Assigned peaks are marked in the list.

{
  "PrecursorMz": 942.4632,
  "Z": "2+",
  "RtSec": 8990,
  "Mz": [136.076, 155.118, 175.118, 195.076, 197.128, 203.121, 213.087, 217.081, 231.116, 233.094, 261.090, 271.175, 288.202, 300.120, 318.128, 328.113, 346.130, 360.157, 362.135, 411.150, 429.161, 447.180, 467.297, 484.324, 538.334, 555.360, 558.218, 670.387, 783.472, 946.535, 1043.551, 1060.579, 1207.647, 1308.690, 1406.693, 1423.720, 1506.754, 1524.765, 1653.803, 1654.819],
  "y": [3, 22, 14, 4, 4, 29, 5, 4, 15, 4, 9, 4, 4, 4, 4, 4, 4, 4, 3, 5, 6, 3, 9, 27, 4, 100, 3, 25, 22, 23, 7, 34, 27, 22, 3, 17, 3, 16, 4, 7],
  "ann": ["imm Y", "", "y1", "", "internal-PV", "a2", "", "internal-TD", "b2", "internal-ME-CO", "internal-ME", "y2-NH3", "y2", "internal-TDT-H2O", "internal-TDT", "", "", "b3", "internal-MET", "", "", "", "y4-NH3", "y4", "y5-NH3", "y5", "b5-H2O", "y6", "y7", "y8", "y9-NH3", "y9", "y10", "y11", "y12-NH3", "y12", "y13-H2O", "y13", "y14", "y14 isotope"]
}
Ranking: {"VMETDTFNYLDAPVLR": "near certain, 99%"}
Mods: none
Chemical formula: C84H130N20O27S
Theoretical neutral mass: 1882.9135 Da
Intensity explained: 90%
Cleavages seen: 13 of 15
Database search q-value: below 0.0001
Protein match: Pyruvate dehydrogenase E1 component subunit beta (A0A3Q0KBK2)
Location: 310-325
Organism: Schistosoma mansoni
Precursor neutral mass: 1882.912 Da

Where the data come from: The sample comes from Schistosoma mansoni. The sample: material: male head; time: adult, 45 days after mouse infection; sex: male. Digestion of the proteins employed trypsin.